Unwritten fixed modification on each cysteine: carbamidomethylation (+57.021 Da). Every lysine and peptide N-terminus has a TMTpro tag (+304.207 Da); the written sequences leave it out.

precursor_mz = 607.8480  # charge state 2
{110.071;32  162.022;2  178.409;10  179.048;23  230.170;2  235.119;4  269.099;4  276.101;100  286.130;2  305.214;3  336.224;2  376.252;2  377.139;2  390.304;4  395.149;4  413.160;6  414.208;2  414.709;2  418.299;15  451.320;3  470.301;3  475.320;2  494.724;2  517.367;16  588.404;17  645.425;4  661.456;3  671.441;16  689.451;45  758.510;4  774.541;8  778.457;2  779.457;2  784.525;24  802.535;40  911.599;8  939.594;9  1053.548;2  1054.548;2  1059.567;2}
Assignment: LVATLHPC 99%
Molecular formula: C48[13C]7H92N12[15N]2O14S | Calculated monoisotopic mass: 1213.6814 Da | Matched intensity: 87% | Backbone bonds with an ion: 7 of 7 | Neutral mass: 1213.681 Da | Specificity: one end was not made by the enzyme
Explained peaks:
m/z 276.10: y2+
m/z 689.45: b4+
m/z 802.54: b5+
m/z 110.07: imm. H
m/z 784.53: b5-H2O+
m/z 179.05: y1+
m/z 588.40: b3+
m/z 517.37: b2+
m/z 671.44: b4-H2O+
m/z 418.30: b1+
m/z 939.59: b6+
m/z 911.60: a6+
m/z 774.54: a5+
m/z 413.16: y3+
m/z 390.30: a1+
m/z 235.12: int(HP)
m/z 395.15: y3-H2O+
m/z 470.30: b6++
m/z 661.46: a4+
m/z 305.21: cleaved tag

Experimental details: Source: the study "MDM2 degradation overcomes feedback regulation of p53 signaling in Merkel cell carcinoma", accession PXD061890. Sample origin: Homo sapiens. Digested with trypsin. Mass spectrometer Orbitrap Fusion Lumos, fragmentation HCD.